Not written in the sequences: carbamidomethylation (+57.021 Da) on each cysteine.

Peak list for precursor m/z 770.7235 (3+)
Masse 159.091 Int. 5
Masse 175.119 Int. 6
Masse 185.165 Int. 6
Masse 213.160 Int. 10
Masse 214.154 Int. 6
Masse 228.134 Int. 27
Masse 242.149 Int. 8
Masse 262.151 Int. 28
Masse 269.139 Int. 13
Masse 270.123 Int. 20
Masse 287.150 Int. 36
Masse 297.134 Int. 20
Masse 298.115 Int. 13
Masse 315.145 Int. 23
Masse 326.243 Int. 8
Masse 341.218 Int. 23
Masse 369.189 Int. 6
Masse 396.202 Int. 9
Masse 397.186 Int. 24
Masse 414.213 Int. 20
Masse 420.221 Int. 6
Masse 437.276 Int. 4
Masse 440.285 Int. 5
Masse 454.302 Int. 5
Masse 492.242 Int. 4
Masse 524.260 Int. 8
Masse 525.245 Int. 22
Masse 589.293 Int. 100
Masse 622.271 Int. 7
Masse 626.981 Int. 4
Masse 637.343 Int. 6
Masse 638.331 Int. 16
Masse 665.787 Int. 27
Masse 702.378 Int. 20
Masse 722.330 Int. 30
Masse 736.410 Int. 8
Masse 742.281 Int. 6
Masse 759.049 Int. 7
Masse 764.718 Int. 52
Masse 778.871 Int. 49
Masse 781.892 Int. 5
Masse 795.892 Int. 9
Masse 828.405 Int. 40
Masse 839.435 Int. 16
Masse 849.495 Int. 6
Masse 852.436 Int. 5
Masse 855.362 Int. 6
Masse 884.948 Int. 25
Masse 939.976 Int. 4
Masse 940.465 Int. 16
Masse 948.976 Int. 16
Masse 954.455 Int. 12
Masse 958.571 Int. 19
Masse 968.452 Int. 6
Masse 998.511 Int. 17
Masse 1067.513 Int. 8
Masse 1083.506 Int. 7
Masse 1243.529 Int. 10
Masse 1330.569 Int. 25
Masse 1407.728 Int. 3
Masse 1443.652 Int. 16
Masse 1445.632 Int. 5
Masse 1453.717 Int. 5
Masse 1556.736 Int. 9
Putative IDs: {"QWVQLVILSCEDHLPTESR": "99%"}
PTMs: only the fixed ones
Theoretical neutral mass: 2309.1474 Da
Precursor mass error: +0.5 ppm
Matched intensity: 89%
Backbone bonds with an ion: 16 of 18
Protein match: tRNA (32-2'-O)-methyltransferase regulator THADA (THADA, Q6YHU6)
Location: 1681-1699
Protein's organism: Homo sapiens
Marked peaks:
immonium W	159.091
y1	175.119
int. LV-CO	185.165
int. LV	213.160
int. QL-CO	214.154
int. VQ	228.134
int. QL	242.149
y2	262.151
a2	287.150
b2-H2O	297.134
b2-NH3	298.115
b2	315.145
int. LVI	326.243
int. VQL	341.218
b3-H2O	396.202
b3-NH3	397.186
b3	414.213
y7++	420.221
int. VQLV	440.285
int. QLVI	454.302
y4	492.242
b4-H2O	524.260
b4-NH3	525.245
y5	589.293
y10++	622.271
b5-H2O	637.343
b5-NH3	638.331
y11++	665.787
y6	702.378
y12++	722.330
b6-H2O	736.410
prec-H2O+++	764.718
y13++	778.871
b13-H2O++	795.892
y14++	828.405
y7	839.435
b7-H2O	849.495
b14-H2O++	852.436
y15++	884.948
y16-H2O++	939.976
y16-NH3++	940.465
y16++	948.976
y8	954.455
y17++	998.511
y9	1083.506
y10	1243.529
y11	1330.569
y12	1443.652
b12-H2O	1453.717
y13	1556.736

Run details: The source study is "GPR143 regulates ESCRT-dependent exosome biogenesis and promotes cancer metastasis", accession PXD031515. The sample is from Homo sapiens. The mass spectrometer used for acquisition was Q Exactive.